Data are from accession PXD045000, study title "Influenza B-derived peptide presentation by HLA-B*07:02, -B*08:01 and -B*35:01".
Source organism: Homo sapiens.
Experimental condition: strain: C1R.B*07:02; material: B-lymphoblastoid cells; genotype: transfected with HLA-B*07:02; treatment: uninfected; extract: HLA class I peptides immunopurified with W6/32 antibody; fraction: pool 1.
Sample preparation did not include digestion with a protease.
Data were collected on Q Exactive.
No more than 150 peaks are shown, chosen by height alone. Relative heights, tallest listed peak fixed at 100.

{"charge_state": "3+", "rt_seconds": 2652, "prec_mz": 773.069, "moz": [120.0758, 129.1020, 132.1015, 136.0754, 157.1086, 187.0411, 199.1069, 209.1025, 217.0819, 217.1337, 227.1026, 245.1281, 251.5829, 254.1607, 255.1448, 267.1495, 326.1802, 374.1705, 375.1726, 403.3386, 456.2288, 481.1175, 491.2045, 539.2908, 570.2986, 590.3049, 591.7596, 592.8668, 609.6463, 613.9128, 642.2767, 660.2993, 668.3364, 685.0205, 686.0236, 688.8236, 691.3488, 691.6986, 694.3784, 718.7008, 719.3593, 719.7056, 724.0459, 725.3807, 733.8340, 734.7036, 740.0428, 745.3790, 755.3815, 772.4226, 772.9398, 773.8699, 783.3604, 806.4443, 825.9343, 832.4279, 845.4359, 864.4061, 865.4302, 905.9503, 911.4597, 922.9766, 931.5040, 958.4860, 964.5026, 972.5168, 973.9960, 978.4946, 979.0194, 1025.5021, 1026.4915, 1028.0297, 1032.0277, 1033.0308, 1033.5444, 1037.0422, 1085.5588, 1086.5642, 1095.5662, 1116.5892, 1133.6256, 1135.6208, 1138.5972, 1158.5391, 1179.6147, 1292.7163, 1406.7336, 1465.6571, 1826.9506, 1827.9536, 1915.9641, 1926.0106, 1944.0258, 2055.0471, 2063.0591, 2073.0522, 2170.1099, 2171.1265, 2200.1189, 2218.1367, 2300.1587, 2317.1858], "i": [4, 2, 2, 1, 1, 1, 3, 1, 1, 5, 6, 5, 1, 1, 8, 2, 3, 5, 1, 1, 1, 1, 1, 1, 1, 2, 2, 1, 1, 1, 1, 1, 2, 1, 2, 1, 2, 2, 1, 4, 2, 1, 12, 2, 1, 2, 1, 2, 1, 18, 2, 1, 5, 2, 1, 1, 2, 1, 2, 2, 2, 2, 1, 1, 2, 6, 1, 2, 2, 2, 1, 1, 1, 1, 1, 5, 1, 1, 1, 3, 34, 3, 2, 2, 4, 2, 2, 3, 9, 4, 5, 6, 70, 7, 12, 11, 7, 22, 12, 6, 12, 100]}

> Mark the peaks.
ion	m/z
y2+ +HV	255.1448
y3+ +A	326.1802
y5+ +NV	539.2908
y6+ +E	668.3364
y7+ +D	783.3604
y8+ +K	911.4597
y8++	456.2288
y9+ +N	1025.5021
y10+ +L	1138.5972
y17+	1944.0258
y17++	972.5168
y18+ +E	2073.0522
y18++	1037.0422
y18+++	691.6986
y19+ +P	2170.1099
y19++	1085.5588
y19+++	724.0459
b2+ +FP	245.1281
b3+ +E	374.1705
b10+	1179.6147
b10++	590.3049
b11+ +L	1292.7163
b12+ +N	1406.7336
b18+	2063.0591
b18++	1032.0277
b19+ +H	2200.1189
y17-H2O+	1926.0106
y18-H2O+	2055.0471
y18-H2O++	1028.0297
b9-NH3+	1033.5444
a2+	217.1337
precursor+	2317.1858
int(PEPNPR)	691.3488
b3+ isotope	375.1726

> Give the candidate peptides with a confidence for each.
  FPEPNPRVIELNKDENVAHV (confidence 99%)